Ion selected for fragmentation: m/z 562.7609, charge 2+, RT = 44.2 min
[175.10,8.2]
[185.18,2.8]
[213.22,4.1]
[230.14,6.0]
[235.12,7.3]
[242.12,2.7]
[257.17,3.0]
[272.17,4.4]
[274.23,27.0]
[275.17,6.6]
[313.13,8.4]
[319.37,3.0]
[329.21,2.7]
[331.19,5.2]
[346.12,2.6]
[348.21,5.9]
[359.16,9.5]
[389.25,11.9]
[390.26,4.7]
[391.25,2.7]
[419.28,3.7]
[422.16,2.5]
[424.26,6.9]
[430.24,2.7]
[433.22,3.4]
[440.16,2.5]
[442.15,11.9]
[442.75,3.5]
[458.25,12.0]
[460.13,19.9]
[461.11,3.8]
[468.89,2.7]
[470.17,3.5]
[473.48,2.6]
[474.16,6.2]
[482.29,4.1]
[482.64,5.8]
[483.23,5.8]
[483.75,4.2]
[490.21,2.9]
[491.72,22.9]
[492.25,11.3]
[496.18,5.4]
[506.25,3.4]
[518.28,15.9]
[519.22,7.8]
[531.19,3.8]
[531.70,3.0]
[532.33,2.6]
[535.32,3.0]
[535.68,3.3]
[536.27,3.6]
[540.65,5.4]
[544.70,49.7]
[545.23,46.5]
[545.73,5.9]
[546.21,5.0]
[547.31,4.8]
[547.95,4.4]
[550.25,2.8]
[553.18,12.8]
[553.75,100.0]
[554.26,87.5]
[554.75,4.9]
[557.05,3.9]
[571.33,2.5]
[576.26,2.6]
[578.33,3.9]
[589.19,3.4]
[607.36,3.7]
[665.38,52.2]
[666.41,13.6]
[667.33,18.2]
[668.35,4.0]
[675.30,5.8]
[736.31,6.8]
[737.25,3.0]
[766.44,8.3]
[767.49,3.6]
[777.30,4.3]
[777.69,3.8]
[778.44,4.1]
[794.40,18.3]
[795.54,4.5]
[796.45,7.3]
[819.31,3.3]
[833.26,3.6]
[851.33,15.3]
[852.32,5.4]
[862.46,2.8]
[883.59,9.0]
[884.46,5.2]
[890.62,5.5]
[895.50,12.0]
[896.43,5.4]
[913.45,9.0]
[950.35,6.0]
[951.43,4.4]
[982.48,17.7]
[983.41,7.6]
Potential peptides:
#1 AASTEFEDVR 0.99
Explained intensity: 44%
From protein: Myosin motor domain-containing protein (AB1Y20_003988, A0AB34J8H1)
Protein positions: 1588-1597
Precursor neutral mass: 1123.507 Da
Residues whose order the peaks leave open: none
Peak assignments: y(1) 175.10 | y(2) 274.23 | y(3) 389.25 | y(4) 518.28 | y(5) 665.38 | y(6) 794.40 | y(7) 895.50 | y(8) 982.48 | y(8)++ 491.72 | b(3) 230.14 | b(4) 331.19 | b(5) 460.13 | b(6) 607.36 | b(7) 736.31 | b(8) 851.33 | b(9) 950.35 | y(2)-NH3 257.17 | b(4)-H2O 313.13 | b(5)-H2O 442.15 | prec-H2O++ 553.75 | b(5) isotope 461.11 | y(5) isotope 666.41 | b(7) isotope 737.25 | y(6) isotope 795.54 | b(8) isotope 852.32 | y(7) isotope 896.43 | b(9) isotope 951.43 | y(8) isotope 983.41

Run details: Sample species: Prymnesium parvum. Sample conditions: strain: 12B1; material: lyophilized cell pellet; extract: tryptic peptides (urea/SDS lysate). Digestion of the proteins employed trypsin. The instrument was Orbitrap Fusion, and the fragmentation method was CID. The fragment scans are low resolution (about ±0.5 m/z).